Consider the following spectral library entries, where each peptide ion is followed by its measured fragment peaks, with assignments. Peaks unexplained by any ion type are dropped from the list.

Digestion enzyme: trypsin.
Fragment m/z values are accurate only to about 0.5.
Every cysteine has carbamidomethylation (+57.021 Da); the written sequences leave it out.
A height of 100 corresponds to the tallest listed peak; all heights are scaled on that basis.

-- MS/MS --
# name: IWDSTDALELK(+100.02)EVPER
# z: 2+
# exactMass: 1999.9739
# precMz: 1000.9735
mz | Intensity | label
--- | --- | ---
401.21 | 100 | y3
415.19 | 10 | b3
500.26 | 26 | y4
603.26 | 9 | b5
629.31 | 34 | y5
718.29 | 14 | b6
761.31 | 5 | a7
772.36 | 7 | b7-NH3
789.33 | 18 | b7
839.38 | 10 | y6-H2O
849.40 | 9 | b14^2
857.42 | 34 | y6
884.39 | 10 | b8-H2O
902.41 | 20 | b8
944.43 | 21 | y15^2
970.50 | 35 | y7
1031.46 | 11 | b9
1099.55 | 35 | y8
1144.52 | 13 | b10
1212.63 | 19 | y9
1283.66 | 12 | y10
1372.65 | 11 | b11
1398.69 | 11 | y11
1600.74 | 16 | b13
1701.79 | 14 | y14
Conf.: probable